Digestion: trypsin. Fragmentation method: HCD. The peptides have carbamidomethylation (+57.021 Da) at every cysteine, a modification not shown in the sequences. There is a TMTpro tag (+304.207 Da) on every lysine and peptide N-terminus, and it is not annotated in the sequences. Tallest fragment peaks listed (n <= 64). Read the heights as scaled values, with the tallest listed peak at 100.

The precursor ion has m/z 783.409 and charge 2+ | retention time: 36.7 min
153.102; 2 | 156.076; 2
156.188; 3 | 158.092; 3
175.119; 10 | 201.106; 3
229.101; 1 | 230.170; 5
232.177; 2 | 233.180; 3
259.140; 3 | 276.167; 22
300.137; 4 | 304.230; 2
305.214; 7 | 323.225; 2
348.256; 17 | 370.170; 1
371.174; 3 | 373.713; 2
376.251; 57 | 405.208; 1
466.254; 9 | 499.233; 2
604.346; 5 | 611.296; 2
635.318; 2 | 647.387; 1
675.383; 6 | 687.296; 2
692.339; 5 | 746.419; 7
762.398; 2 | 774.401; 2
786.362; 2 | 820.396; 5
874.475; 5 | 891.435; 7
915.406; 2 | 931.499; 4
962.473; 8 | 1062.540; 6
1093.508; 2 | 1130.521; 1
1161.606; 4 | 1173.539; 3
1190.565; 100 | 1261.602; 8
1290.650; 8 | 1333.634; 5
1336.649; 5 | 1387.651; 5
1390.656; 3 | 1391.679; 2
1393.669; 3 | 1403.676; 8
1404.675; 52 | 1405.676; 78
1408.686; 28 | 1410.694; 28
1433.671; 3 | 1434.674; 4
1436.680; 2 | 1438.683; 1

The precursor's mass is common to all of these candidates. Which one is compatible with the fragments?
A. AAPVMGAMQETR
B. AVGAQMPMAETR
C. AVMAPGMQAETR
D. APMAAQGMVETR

D; APMAAQGMVETR. Ion matches (b and y): 8 for A, 8 for B, 8 for C and 19 for D.

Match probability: 99%
Explained peaks: 1190.565 (y11), 376.251 (b1), 276.167 (y2), 348.256 (a1), 175.119 (y1), 1290.650 (b10), 962.473 (y9), 891.435 (y8), 746.419 (b5), 305.214 (tag ion), 675.383 (b4), 1062.540 (b8), 692.339 (y6), 604.346 (b3), 874.475 (b6), 820.396 (y7), 931.499 (b7), 300.137 (internal PMA), 1161.606 (b9), 1173.539 (y11-NH3), 259.140 (y2-NH3), 201.106 (internal PM-CO), 158.092 (y1-NH3), 371.174 (internal PMAA), 1093.508 (y10), 774.401 (precursor-H2O^2), 499.233 (internal PMAAQ), 635.318 (y5), 647.387 (a4), 405.208 (y3), 229.101 (internal PM)